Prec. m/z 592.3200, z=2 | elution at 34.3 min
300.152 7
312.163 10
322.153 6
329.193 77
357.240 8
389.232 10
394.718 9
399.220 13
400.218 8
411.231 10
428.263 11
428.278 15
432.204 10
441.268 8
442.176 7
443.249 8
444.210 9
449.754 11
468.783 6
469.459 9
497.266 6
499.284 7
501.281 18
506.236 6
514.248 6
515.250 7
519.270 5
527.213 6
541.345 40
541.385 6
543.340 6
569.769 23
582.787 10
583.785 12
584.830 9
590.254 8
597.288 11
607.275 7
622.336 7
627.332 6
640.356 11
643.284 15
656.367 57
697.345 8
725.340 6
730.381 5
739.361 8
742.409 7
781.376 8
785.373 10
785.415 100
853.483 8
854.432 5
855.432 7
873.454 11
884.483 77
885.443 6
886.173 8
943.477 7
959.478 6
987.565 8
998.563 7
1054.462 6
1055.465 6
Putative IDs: {"GEIVEDLVPGR": 0.99}
Theoretical neutral mass: 1182.6245 Da; Intensity explained: 51%; Protein match: DNA-directed RNA polymerase subunit beta (rpoB, B8GZW7); Residues: 634-644; Neutral mass: 1182.625 Da; Specificity: one end was not made by the enzyme
Ion assignments:
* 300.152 = b3
* 312.163 = y3-NH3
* 329.193 = y3
* 399.220 = b4
* 411.231 = y4-NH3
* 428.263 = y4
* 499.284 = y9²⁺
* 541.345 = y5
* 643.284 = b6
* 656.367 = y6
* 785.415 = y7
* 855.432 = b8
* 884.483 = y8

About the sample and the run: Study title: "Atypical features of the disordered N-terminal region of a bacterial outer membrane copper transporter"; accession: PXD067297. The origin of the sample is Caulobacter vibrioides NA1000. Sample details: strain: NA1000; medium: PYE. Enzyme used for proteolysis: trypsin. Instrument of acquisition: timsTOF Pro.